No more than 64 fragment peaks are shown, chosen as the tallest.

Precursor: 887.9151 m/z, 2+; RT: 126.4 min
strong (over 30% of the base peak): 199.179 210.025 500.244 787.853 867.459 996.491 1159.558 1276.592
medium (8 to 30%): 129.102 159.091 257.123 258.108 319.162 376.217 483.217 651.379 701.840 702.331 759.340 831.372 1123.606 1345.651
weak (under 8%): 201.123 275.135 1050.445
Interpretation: LSGN[Deamidated]GWYETDFKTGAK [95%]
Calculated mass: 1773.8210 Da
Share of listed intensity explained: 54%
Bond coverage: 10 of 15
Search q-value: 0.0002
From protein: Putative regulatory protein FmdB zinc ribbon domain-containing protein (PP_1212, Q88NJ5)
Organism: Pseudomonas putida
Precursor neutral mass: 1773.816 Da
Fragment assignments: y4 376.217; y6 651.379; y8 867.459; y9 996.491; y10 1159.558; y11 1345.651; y12^2+ 701.840; y13^2+ 759.340; y14^2+ 787.853; y15^2+ 831.372; b2 201.123; y1-H2O 129.102; W immonium 159.091

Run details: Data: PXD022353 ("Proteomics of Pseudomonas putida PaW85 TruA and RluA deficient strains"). Sample species: Pseudomonas putida KT2440. Experimental condition: strain: PaW85 (KT2440 isogenic); material: whole cells; genotype: truA deletion; medium: M9 glucose + casamino acids; time: mid-log phase. Digest: trypsin. Spectra from LTQ Orbitrap XL.